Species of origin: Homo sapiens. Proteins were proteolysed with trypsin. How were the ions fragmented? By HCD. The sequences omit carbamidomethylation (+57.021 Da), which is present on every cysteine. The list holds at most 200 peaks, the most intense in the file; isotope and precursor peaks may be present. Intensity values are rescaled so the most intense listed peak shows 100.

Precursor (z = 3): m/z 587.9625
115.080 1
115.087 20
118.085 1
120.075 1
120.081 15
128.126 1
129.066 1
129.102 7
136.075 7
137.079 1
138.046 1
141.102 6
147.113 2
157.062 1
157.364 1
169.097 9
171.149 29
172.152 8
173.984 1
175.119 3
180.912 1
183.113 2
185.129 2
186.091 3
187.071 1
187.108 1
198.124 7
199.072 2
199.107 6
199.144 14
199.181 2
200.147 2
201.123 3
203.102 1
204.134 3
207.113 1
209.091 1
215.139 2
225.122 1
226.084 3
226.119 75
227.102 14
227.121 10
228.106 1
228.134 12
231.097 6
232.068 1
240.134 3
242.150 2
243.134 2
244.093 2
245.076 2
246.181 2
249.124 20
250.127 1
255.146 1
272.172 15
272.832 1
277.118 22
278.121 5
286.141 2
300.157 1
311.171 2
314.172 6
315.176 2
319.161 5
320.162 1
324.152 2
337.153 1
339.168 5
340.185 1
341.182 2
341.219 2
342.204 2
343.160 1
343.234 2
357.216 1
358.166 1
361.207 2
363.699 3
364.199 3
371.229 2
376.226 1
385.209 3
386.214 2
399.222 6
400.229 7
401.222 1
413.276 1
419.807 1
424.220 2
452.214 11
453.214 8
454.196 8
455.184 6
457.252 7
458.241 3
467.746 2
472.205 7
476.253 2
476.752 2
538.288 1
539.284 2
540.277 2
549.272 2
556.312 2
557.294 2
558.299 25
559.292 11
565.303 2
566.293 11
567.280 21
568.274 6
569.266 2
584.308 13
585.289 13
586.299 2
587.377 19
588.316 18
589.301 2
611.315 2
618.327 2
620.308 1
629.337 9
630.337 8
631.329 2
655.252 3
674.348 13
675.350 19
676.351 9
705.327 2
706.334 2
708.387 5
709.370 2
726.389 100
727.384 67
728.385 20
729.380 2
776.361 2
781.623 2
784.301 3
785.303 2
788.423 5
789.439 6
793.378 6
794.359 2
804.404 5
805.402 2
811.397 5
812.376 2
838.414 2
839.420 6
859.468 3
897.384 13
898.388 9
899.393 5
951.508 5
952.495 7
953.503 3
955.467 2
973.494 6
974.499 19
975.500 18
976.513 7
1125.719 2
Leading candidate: ENLN(deam)LPEPQPATGQPR
Estimated confidence: almost certain, 98%
PTMs: deamidation on N4
Elemental formula: C75H120N22O27
Calculated mass: 1760.8693 Da
Bond coverage: 11 of 15
From protein: Protocadherin-12 (PCDH12, Q9NPG4)
Protein positions: 861-876
Species: Homo sapiens
Measured neutral mass: 1760.866 Da
Residues the ladder does not order: E1-N2, L3-N4, P6-E7, P8-Q9
Marked peaks:
m/z 175.119: y1
m/z 226.084: b2-H2O
m/z 244.093: b2
m/z 255.146: y2-NH3
m/z 272.172: y2
m/z 339.168: b3-H2O
m/z 340.185: internal LPE
m/z 342.204: internal LN(deam)L
m/z 343.160: internal NLN(deam)
m/z 363.699: y7^2
m/z 364.199: y7^2 13C
m/z 400.229: y3
m/z 452.214: internal PEPQ
m/z 454.196: b4-H2O
m/z 457.252: y4
m/z 467.746: y9-NH3^2
m/z 472.205: b4
m/z 476.253: y9^2
m/z 476.752: y9^2 13C
m/z 557.294: a5
m/z 558.299: y5
m/z 567.280: b5-H2O
m/z 585.289: b5
m/z 620.308: internal PEPQPA
m/z 629.337: y6
m/z 709.370: y7-NH3
m/z 726.389: y7
m/z 793.378: b7-H2O
m/z 794.359: b7-NH3
m/z 951.508: y9